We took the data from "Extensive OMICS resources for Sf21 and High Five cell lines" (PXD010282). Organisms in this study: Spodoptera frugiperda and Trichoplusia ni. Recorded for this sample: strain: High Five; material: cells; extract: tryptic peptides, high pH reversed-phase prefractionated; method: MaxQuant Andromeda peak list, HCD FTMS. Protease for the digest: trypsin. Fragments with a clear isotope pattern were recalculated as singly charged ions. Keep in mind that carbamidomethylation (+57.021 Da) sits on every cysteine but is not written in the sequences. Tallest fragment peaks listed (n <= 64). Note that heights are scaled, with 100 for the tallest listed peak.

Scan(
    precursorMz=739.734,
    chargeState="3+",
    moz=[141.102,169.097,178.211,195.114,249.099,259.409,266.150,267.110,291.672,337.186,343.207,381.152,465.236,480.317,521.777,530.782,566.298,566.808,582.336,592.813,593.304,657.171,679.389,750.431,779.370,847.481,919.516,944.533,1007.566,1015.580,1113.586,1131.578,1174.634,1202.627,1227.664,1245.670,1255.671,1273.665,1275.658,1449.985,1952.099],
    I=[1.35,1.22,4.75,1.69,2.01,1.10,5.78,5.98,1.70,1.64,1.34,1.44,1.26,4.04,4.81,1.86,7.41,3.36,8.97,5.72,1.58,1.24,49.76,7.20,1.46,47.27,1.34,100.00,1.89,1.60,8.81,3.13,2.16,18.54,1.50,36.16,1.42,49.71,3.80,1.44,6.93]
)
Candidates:
#1 EHNIERPALAAAPPAPPAAPAR (prob. 99%)
Explained intensity: 92%; Bonds covered: 12 of 21; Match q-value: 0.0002; Species: Trichoplusia ni; Order not fixed by the main ion series: E1-H2, I4-R6, P7-L9, P17-A19, P20-R22
Explained peaks:
141.102: int. PA-CO
169.097: int. PA
195.114: int. PP
249.099: b(2)-H2O+
266.150: int. APP
267.110: b(2)+
291.672: y(6)++
337.186: int. AAPP
343.207: y(3)+
381.152: b(3)+
465.236: b(8)-H2O++
521.777: b(9)-H2O++
530.782: b(9)++
566.298: b(10)++
582.336: y(6)+
592.813: b(11)-H2O++
593.304: b(11)-NH3++
679.389: y(7)+
750.431: y(8)+
779.370: b(6)+
847.481: y(9)+
944.533: y(10)+
1015.580: y(11)+
1113.586: b(10)-H2O+
1131.578: b(10)+
1174.634: a(11)+
1202.627: b(11)+
1245.670: a(12)+
1255.671: b(12)-H2O+
1273.665: b(12)+